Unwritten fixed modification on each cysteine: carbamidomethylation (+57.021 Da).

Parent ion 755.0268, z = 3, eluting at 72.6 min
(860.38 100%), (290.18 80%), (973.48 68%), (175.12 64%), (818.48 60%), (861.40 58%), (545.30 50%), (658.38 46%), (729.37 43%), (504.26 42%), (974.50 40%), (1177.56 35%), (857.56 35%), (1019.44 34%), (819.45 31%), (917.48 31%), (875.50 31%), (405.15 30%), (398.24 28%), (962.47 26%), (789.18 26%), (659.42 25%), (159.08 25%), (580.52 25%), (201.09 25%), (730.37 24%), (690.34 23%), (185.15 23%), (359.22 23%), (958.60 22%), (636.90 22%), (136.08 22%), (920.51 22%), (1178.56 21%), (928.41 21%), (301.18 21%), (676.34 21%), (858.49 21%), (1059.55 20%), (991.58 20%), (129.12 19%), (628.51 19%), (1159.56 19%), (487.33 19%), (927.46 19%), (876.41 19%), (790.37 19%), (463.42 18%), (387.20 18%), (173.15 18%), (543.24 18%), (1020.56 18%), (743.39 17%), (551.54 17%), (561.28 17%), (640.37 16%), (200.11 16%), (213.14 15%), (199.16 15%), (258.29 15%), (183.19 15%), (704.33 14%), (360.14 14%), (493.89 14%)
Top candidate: MEHYDLAIIGTGSGNSIVDDR
Assignment confidence: 0.99
PTMs: none
Formula: C95H151N27O35S
Monoisotopic mass: 2262.0587 Da
Protein match: Pyridine nucleotide-disulfide oxidoreductase dimerization region (gorA, I7G0D4)
Species: Mycolicibacterium smegmatis
Neutral mass: 2262.059 Da
Order not fixed by the main ion series: M1-H3, Y4-D5, L6-A7, G10-T11, S16-I17
Matched peaks: y1 = 175.12, y2 = 290.18, y3 = 405.15, y4 = 504.26, y6 = 704.33, y7 = 818.48, y8 = 875.50, y9 = 962.47, y10 = 1019.44, y12 = 1177.56, b3 = 398.24, b5 = 676.34, b7 = 860.38, b8 = 973.48, y3-H2O = 387.20, y12-H2O = 1159.56, b4-H2O = 543.24, b8 2+ or y4-NH3 = 487.33, immonium Y = 136.08, y7 isotope = 819.45, b7 isotope = 861.40, y8 isotope = 876.41, b8 isotope = 974.50, y10 isotope = 1020.56, y12 isotope = 1178.56

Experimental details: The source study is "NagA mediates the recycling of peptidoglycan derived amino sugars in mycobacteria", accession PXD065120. Species sampled: Mycolicibacterium smegmatis. Experimental condition: material: whole cells; medium: Middlebrook 7H9; time: mid-exponential phase (OD600 0.8); genotype: wild type. Proteins were digested with trypsin. Data were collected on Orbitrap Fusion. Low-resolution MS/MS; allow 0.5 m/z on fragment masses.